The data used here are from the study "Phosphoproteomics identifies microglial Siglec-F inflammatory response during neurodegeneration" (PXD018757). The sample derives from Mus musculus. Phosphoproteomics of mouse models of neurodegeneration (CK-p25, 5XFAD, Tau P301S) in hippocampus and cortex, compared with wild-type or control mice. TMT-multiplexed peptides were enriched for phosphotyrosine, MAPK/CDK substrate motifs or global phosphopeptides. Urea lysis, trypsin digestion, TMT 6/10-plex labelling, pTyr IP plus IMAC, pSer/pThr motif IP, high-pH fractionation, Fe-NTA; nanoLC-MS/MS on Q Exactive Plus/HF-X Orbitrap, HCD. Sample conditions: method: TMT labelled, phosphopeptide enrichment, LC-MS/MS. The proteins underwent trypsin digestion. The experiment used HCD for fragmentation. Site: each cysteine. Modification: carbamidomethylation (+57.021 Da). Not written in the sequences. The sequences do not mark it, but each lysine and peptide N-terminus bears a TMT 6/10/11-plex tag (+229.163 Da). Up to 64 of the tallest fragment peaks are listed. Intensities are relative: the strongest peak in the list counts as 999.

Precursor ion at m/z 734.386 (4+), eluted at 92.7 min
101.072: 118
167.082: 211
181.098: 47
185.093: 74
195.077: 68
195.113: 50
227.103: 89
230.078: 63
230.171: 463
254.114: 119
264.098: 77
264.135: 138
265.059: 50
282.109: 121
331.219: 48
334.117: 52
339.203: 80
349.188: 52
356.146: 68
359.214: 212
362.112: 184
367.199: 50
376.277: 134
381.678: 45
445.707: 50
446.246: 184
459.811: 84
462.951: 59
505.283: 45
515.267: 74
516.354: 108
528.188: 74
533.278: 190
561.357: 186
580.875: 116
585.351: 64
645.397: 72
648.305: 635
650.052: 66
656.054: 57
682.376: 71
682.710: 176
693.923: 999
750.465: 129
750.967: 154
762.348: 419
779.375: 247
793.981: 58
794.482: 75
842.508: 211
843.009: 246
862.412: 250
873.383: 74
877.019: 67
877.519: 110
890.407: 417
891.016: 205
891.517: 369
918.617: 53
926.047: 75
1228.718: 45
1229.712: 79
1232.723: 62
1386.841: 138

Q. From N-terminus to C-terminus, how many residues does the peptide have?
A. 20 residues in total.

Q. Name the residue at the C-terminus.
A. K (lysine).

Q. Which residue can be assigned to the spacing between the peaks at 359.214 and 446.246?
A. The distance between the peaks is 87.032, which fits the residue mass of serine (S), 87.032.

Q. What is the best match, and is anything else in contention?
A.
1. ESSDNQPPS(+79.97)PSLPEELKGQK, probability 99%

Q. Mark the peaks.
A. y1 (376.277), y3 (561.357), y4 (918.617), y4 2+ (459.811), y5 2+ (516.354), y6 2+ (580.875), y7 2+ (645.397), y8 (1386.841), y8 2+ (693.923), y8 3+ (462.951), y9 2+ (750.465), y10 2+ (793.981), y11 2+ (842.508), y14 3+ (682.376), b1 (359.214), b2 (446.246), b3 (533.278), b4 (648.305), b5 (762.348), b6 (890.407), y12-H3PO4 2+ (877.019), b3-H2O (515.267), b6-NH3 (873.383), a1 (331.219), a3 (505.283), a6 (862.412), internal PS-H2O (167.082), internal PS (185.093), internal PP (195.113), internal PE (227.103), internal DN (230.078), internal PS(+79.97) (265.059), internal PEE (356.146), internal PPS(+79.97) (362.112), immonium Q (101.072), intact tag (230.171), y9 2+ isotope (750.967), y10 2+ isotope (794.482), y11 2+ isotope (843.009), y12-H3PO4 2+ isotope (877.519)

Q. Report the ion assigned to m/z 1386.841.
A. m/z 1386.841, ion y8, the last 8 residues (PEELKGQK), charge 1+.

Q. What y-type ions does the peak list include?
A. y1, y3, y4, y5, y6, y7, y8, y9, y10, y11 and y14.

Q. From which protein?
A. Capping protein-inhibiting regulator of actin dynamics (Cracd, Q5PR69), residues 1068 to 1087.